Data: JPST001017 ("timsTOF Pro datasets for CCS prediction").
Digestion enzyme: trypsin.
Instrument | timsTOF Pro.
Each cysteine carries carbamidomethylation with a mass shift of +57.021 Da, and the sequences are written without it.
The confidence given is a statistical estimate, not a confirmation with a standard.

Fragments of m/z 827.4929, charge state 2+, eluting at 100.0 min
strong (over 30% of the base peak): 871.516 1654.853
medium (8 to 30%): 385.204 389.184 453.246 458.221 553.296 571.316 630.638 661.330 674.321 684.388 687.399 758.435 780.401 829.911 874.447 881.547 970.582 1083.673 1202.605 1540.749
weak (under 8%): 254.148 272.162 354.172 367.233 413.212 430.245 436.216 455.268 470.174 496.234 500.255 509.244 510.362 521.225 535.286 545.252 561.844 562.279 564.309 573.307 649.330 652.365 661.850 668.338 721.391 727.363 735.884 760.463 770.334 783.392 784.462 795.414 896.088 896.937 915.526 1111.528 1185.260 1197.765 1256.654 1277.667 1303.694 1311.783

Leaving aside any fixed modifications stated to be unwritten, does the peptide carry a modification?
No, nothing to report.

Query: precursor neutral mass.
Multiplying (m/z − 1.00728) by 2 gives a neutral mass of 1652.971 Da.

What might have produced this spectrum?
{"ASLADIIVLAGVVGVEK": "99%"}

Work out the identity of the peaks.
y7 at 687.399 | y8 +A at 758.435 | y9 +L at 871.516 | y10 +V at 970.582 | y11 +I at 1083.673 | y13 +DI at 1311.783 | b3 +ASL at 272.162 | b5 +AD at 458.221 | b7 +II at 684.388 | b3-H2O at 254.148 | b6-H2O at 553.296 | int. VGVE at 385.204

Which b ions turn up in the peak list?
b3, b5 and b7.